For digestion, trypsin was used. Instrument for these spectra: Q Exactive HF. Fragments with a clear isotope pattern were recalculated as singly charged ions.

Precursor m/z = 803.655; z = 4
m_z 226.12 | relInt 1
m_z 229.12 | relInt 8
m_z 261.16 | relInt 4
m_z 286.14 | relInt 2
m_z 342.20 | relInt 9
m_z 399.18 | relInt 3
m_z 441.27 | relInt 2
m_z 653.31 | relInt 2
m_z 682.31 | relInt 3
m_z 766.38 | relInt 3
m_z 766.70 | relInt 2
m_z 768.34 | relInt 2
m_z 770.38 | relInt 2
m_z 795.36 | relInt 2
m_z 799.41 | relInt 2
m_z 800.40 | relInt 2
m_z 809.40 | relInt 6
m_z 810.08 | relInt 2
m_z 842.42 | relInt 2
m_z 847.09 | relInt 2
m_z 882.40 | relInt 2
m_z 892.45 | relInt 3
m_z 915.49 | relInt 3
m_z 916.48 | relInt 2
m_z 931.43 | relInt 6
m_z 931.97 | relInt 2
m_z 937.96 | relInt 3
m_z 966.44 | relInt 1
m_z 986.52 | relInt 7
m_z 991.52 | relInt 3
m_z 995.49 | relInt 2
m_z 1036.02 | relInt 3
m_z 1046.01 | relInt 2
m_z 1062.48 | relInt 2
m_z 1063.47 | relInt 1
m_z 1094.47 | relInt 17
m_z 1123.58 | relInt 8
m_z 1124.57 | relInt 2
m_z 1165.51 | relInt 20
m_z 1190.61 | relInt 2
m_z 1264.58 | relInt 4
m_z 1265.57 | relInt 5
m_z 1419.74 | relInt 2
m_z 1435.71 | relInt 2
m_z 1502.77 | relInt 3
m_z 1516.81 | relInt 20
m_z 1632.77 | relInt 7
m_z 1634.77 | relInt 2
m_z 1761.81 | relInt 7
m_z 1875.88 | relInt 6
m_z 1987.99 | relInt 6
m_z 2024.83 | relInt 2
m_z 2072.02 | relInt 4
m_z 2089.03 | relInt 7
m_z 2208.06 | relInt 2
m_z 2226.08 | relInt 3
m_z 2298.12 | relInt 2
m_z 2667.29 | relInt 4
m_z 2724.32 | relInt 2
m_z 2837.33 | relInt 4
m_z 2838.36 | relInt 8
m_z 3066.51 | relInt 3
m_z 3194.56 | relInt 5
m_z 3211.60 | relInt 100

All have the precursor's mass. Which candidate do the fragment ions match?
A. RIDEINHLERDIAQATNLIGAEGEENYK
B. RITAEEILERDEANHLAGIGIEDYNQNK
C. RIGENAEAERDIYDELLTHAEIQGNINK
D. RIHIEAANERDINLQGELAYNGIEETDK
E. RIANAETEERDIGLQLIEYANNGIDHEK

The answer is C, RIGENAEAERDIYDELLTHAEIQGNINK.

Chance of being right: 0.99
Peak labels:
m/z 261.16: y2
m/z 915.49: y8
m/z 986.52: y9
m/z 1123.58: y10
m/z 770.38: b7
m/z 1632.77: b14
m/z 1761.81: b15
m/z 937.96: b16++
m/z 1987.99: b17
m/z 2089.03: b18
m/z 2226.08: b19
m/z 766.38: b20+++
m/z 809.40: b21+++
m/z 847.09: b22+++
m/z 2667.29: b23
m/z 2724.32: b24
m/z 2838.36: b25
m/z 2072.02: b18-NH3
m/z 1036.02: b18-H2O++
m/z 2208.06: b19-H2O
m/z 799.41: precursor-NH3++++
m/z 3211.60: precursor